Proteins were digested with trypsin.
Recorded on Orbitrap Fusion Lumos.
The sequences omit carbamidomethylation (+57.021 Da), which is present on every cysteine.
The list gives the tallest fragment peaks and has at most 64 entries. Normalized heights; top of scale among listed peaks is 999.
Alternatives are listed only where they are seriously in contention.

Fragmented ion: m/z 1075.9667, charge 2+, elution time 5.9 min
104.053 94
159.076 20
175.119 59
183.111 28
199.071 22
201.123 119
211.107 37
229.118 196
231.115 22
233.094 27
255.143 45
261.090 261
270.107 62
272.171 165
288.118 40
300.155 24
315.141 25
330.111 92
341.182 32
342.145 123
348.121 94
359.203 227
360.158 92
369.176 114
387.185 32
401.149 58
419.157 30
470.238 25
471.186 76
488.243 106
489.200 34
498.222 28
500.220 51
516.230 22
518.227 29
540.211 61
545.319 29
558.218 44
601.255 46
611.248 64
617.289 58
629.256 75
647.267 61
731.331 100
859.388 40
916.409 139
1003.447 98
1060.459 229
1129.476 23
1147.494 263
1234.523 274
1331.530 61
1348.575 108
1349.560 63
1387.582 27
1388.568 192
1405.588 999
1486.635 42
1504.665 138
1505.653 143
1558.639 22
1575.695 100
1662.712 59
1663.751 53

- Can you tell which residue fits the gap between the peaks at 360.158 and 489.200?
  A residue mass of 129.043, that of glutamate (E), matches the observed gap of 129.042.

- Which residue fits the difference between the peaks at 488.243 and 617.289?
  The gap amounts to 129.046; the matching residue is glutamate (E) at residue mass 129.043.

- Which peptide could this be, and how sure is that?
  EVMESAVGNSSGSGQNEESPR, 99%

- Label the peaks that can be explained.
  175.119: y1
272.171: y2
359.203: y3
488.243: y4
617.289: y5
731.331: y6
859.388: y7
916.409: y8
1003.447: y9
1060.459: y10
1147.494: y11
1234.523: y12
1348.575: y13
1405.588: y14
1504.665: y15
1575.695: y16
1662.712: y17
229.118: b2
360.158: b3
489.200: b4
647.267: b6
255.143: y2-NH3
470.238: y4-H2O
1129.476: y11-H2O
1331.530: y13-NH3
1387.582: y14-H2O
1388.568: y14-NH3
1486.635: y15-H2O
211.107: b2-H2O
342.145: b3-H2O
471.186: b4-H2O
558.218: b5-H2O
629.256: b6-H2O
201.123: a2
159.076: int. SA
231.115: int. VM
233.094: int. ME-CO
261.090: int. ME
270.107: int. ESA-H2O
288.118: int. ESA
330.111: int. MES-H2O
348.121: int. MES
387.185: int. ESAV
419.157: int. MESA
104.053: immonium M